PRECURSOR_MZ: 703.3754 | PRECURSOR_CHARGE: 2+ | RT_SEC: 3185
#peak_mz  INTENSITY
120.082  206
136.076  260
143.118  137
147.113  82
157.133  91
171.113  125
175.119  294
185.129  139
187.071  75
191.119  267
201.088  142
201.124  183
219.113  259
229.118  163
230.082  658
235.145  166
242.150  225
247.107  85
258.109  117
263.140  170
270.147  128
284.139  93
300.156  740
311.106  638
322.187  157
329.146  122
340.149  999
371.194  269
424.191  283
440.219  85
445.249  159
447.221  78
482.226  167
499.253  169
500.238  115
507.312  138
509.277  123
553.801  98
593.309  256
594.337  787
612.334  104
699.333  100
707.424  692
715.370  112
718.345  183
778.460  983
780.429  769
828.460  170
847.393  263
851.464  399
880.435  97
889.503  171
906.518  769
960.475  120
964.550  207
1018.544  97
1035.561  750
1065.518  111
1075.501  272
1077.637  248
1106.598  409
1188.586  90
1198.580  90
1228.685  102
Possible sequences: {"ADLAEQAISK[+57.0215]FR": "medium"}
Measured neutral mass: 1404.736 Da
Annotated peaks: imm. F (120.082), int(LA-CO) (157.133), y1 (175.119), int(LA) (185.129), b2 (187.071), int(AE) (201.088), int(IS) (201.124), int(DL) (229.118), int(EQ) (258.109), b3 (300.156), y2 (322.187), int(AEQ) (329.146), b4 (371.194), y7-NH3++ (445.249), b5-H2O (482.226), b5 (500.238), y8-H2O++ (509.277), y9++ (553.801), y4 (594.337), b7 (699.333), y5 (707.424), y6 (778.460), y7 (906.518), y8 (1035.561), y9 (1106.598)

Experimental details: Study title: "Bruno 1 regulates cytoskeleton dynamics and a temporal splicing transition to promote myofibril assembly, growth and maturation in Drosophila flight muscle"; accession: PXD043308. Origin (species): Drosophila melanogaster. Sample conditions: material: flight muscle. The protease used was trypsin. Peptides were fragmented with HCD and the spectra were recorded on Q Exactive HF.